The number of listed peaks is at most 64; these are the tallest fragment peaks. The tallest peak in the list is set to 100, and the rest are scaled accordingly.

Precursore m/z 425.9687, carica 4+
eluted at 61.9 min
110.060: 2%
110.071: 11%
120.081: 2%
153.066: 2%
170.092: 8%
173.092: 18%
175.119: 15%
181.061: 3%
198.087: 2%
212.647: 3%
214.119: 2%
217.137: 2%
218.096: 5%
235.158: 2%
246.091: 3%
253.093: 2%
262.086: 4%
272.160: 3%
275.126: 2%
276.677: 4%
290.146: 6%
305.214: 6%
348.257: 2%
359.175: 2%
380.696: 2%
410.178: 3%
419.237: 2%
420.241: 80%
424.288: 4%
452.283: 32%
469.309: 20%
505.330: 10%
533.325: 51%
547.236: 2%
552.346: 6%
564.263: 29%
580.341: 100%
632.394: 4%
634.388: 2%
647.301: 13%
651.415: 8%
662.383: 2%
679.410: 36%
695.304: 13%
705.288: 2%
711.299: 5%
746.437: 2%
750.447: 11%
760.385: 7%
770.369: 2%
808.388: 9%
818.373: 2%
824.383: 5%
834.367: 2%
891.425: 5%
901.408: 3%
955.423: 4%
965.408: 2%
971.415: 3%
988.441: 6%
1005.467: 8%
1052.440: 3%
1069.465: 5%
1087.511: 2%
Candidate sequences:
#1 [+304.2071]-DIVNMLM[+15.9949]HHDR (weak, 50%)
#2 [+304.2071]-DIVNM[+15.9949]LMHHDR (weak, 45%)
These differ only in where the modification sits.
Precursor neutral mass: 1699.846 Da
What each peak is, assuming the first: H immonium = 110.071, y(1) = 175.119, y(2) = 290.146, whole tag = 305.214, int(NML) = 359.175, y(3)-NH3 = 410.178, b(1) = 420.241, a(2) = 505.330, b(2) = 533.325, y(4)-NH3 = 547.236, y(4) = 564.263, b(3) = 632.394, y(5)-CH4SO = 647.301, y(5) = 711.299, b(4) = 746.437, y(6)-CH4SO = 760.385, y(6) = 824.383, y(7)-CH4SO = 891.425, y(7) = 955.423, y(8)-CH4SO = 1005.467, y(8)-NH3 = 1052.440, y(8) = 1069.465

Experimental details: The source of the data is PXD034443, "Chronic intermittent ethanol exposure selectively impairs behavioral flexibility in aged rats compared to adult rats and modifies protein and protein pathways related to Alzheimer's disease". Organism of origin: Rattus norvegicus. Recorded for this sample: material: hippocampus; time: aged (70 weeks old at start); tmt mix: ethanol gavage and water gavage rats; fraction: 10. Proteolysis was carried out with trypsin. The peptides were measured on Q Exactive HF.